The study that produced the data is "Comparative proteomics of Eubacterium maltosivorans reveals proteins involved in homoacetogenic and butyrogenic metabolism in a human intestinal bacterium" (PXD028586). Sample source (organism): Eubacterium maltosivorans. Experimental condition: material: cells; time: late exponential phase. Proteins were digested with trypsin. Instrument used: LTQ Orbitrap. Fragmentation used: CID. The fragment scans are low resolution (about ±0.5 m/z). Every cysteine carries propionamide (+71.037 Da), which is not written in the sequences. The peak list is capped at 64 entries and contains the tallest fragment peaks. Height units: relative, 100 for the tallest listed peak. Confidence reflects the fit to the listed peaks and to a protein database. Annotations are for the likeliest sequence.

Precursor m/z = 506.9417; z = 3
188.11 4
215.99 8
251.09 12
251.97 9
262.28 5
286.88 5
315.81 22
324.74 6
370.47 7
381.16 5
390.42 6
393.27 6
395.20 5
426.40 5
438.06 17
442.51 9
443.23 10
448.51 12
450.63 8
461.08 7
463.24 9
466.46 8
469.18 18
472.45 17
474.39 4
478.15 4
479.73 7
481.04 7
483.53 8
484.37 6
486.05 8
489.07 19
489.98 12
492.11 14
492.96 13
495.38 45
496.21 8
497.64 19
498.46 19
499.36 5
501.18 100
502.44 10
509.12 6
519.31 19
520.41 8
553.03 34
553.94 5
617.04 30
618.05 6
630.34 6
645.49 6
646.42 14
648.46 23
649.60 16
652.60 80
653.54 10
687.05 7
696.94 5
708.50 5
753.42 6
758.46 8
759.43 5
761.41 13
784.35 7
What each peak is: 652.60 [y(11)^2] | 553.03 [y(9)^2] | 617.04 [y(10)^2] | 648.46 [y(5)] | 519.31 [y(4)] | 469.18 [y(12)^3] | 438.06 [y(7)^2] | 761.41 [y(6)] | 502.44 [y(8)^2] | 520.41 [y(4)+i] | 215.99 [b(2)] | 758.46 [b(7)] | 645.49 [b(6)] | 630.34 [y(5)-H2O] | 262.28 [y(2)] | 188.11 [a(2)]
Interpretation: NTAKTELLEEKSR (near certain)
Formula: C63H111N19O24; Monoisotopic mass: 1517.8049 Da; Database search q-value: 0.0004; From protein: V-ATPase E-subunit VatE (CPZ25_004445, A0A4P9CD55); Protein's organism: Eubacterium maltosivorans; Measured neutral mass: 1517.803 Da; Order not shown by the fragments: E10-K11, S12-R13